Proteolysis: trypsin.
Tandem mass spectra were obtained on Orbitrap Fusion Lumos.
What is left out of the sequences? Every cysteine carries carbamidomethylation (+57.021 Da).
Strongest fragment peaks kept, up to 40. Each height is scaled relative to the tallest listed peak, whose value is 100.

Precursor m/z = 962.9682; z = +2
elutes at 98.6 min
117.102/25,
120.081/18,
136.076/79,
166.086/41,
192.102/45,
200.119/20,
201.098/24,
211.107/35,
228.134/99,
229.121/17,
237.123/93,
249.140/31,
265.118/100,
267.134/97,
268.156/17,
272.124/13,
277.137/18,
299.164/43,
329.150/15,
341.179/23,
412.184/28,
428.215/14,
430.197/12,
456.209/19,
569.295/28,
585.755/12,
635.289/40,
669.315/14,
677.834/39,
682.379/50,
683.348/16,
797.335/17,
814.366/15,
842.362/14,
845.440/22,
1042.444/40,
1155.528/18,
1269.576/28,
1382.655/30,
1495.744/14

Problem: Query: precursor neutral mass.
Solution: Applying (m/z − 1.00728) × 2 yields 1923.922 Da.

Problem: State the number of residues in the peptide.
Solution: Residues: 17.

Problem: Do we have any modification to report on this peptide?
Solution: Negative.

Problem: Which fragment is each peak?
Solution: 166.086 -> y1 +F, 267.134 -> y2 +T, 430.197 -> y3 +Y, 228.134 -> b2 +VQ, 428.215 -> b4 +AE, 814.366 -> b8, 1269.576 -> b12, 635.289 -> b12 2+, 1382.655 -> b13 +L, 1495.744 -> b14 +I, 412.184 -> y3-H2O, 211.107 -> b2-NH3, 229.121 -> internal DL, 237.123 -> internal YT-CO, 265.118 -> internal YT, 272.124 -> internal AEA, 456.209 -> internal PDKD, 569.295 -> internal PDKDL, 682.379 -> internal PDKDLI, 120.081 -> imm F, 136.076 -> imm Y

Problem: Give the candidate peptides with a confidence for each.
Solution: VQAEASNNPDKDLIYTF (0.99)

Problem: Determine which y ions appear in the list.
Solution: y1, y2 and y3.